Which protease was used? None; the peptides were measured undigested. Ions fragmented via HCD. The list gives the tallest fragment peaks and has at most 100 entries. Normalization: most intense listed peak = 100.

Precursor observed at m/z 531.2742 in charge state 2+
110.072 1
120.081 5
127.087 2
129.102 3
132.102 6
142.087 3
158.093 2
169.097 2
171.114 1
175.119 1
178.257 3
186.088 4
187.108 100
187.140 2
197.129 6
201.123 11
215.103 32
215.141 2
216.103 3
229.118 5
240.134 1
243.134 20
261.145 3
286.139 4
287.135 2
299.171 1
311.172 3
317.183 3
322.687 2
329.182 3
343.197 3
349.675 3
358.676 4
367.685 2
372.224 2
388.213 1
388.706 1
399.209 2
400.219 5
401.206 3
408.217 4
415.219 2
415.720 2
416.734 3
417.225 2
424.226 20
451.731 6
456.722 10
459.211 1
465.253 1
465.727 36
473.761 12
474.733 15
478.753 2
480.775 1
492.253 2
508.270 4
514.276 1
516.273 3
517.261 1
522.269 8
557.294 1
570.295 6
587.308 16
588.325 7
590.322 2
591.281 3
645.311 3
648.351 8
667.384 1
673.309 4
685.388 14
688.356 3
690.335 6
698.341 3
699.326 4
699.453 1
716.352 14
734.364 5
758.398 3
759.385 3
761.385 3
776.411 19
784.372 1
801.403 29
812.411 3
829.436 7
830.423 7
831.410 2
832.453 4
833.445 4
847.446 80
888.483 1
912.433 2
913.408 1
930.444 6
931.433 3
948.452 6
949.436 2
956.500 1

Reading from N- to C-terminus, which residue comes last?
Leucine or isoleucine, symbol L/I.

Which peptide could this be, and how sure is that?
DVAQRCKEL
Confidence in the match: 99%

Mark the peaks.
{"y_1": 132.102, "internal VA": 171.114, "a_2": 187.108, "b_2": 215.103, "y_2-H2O": 243.134, "y_2": 261.145, "b_3": 286.139, "internal VAQ": 299.171, "internal RCK": 388.213, "y_6++": 388.706, "b_7++": 401.206, "y_7-H2O++": 415.219, "y_7++": 424.226, "b_8-H2O++": 456.722, "internal AQRC": 459.211, "b_8++": 465.727, "y_8++": 473.761, "y_4": 492.253, "internal QRCK": 516.273, "precursor-H2O++": 522.269, "b_5": 570.295, "a_6": 645.311, "y_5": 648.351, "b_6": 673.309, "y_6-H2O": 758.398, "y_6-NH3": 759.385, "y_6": 776.411, "b_7-NH3": 784.372, "b_7": 801.403, "y_7-H2O": 829.436, "y_7-NH3": 830.423, "y_7": 847.446, "b_8-H2O": 912.433, "b_8": 930.444}